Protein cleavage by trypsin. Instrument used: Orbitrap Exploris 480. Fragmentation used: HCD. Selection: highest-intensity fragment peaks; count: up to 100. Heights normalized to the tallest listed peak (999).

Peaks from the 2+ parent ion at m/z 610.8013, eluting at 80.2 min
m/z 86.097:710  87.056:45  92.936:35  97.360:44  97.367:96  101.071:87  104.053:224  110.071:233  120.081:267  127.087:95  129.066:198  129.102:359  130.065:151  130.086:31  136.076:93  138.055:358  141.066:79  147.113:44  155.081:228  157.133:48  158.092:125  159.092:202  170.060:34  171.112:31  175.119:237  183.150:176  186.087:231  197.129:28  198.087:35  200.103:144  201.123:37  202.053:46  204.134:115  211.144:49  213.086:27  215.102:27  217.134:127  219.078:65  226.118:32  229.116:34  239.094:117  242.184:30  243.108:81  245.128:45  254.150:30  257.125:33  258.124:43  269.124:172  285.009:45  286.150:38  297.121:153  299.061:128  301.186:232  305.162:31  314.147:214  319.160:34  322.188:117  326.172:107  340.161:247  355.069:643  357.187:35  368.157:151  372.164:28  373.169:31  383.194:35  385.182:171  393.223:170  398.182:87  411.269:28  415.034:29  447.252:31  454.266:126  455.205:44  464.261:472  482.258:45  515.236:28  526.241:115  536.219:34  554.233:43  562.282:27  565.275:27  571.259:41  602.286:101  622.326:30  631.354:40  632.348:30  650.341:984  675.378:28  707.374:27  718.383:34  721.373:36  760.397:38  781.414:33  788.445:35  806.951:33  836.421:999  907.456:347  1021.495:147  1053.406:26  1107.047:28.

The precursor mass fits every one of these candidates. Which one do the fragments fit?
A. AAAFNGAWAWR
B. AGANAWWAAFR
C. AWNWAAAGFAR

B
Compare the matched b and y ions: 1 for A, 13 for B and 4 for C.

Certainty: 0.99
Ion assignments: {"87.056": "Imm-N", "101.071": "a2", "120.081": "Imm-F", "129.066": "b2", "158.092": "y1-NH3", "159.092": "Imm-W", "175.119": "y1", "186.087": "int AN", "200.103": "b3", "243.108": "int GAN", "257.125": "int ANA", "258.124": "int AW", "286.150": "a4", "297.121": "b4-NH3", "305.162": "y2-NH3", "314.147": "b4", "322.188": "y2", "357.187": "a5", "368.157": "b5-NH3", "372.164": "int NAW", "373.169": "int WW", "385.182": "b5", "393.223": "y3", "464.261": "y4", "515.236": "int AWWA", "554.233": "b6-NH3", "571.259": "b6", "602.286": "parent-NH3 2+", "650.341": "y5", "836.421": "y6", "907.456": "y7", "1021.495": "y8"}